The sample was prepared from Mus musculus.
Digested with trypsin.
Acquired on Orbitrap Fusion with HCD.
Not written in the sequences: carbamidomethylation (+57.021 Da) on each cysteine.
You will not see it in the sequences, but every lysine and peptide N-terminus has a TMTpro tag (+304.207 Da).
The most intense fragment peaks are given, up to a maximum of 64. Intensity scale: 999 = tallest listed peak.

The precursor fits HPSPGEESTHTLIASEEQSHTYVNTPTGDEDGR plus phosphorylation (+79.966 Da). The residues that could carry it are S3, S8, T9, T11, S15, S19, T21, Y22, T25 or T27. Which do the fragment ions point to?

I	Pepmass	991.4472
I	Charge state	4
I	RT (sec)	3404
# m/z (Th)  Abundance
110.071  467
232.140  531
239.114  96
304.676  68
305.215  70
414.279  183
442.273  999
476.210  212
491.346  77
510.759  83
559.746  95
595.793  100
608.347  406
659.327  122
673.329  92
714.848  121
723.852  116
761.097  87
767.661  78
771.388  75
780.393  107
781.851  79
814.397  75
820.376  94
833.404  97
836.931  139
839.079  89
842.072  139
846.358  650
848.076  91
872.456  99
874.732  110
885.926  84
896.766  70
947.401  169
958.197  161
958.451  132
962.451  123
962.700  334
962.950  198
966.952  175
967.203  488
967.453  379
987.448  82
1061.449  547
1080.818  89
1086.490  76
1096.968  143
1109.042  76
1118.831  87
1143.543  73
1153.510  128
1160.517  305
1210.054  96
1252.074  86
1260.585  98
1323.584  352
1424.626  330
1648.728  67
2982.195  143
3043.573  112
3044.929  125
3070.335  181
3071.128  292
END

The ion evidence from b7^2 at 559.746 and y30^3 at 1086.490 matches a modified S3 and not a modification on S8. The observation of b7^2 at 559.746 and y30^3 at 1086.490 is consistent with S3 and inconsistent with T9. Take b7^2 at 559.746, y30^3 at 1086.490 and y23^2 at 1260.585: this evidence fits S3 and not T11. With the modification at S3, the peptide reads HPS(+79.97)PGEESTHTLIASEEQSHTYVNTPTGDEDGR.

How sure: confident
Peak annotations:
110.071 → H immonium
232.140 → y2
239.114 → int. TH
304.676 → b3-H3PO4^2
305.215 → cleaved tag
414.279 → a1
442.273 → b1
476.210 → y4
510.759 → b7-H3PO4^2
559.746 → b7^2
608.347 → b3-H3PO4
673.329 → b10-H3PO4^2
723.852 → b11-H3PO4^2
780.393 → b12-H3PO4^2
820.376 → b12-H2O^2
836.931 → b13-H3PO4^2
846.358 → y8
872.456 → b14-H3PO4^2
885.926 → b13^2
947.401 → y9
966.952 → prec-H3PO4^4
967.203 → prec-H3PO4^4 iso1
967.453 → prec-H3PO4^4 iso2
1061.449 → y10
1086.490 → y30^3
1096.968 → y20^2
1109.042 → b18-H3PO4^2
1153.510 → y21^2
1160.517 → y11
1210.054 → y22^2
1252.074 → y23-NH3^2
1260.585 → y23^2
1323.584 → y12
1424.626 → y13
1648.728 → y15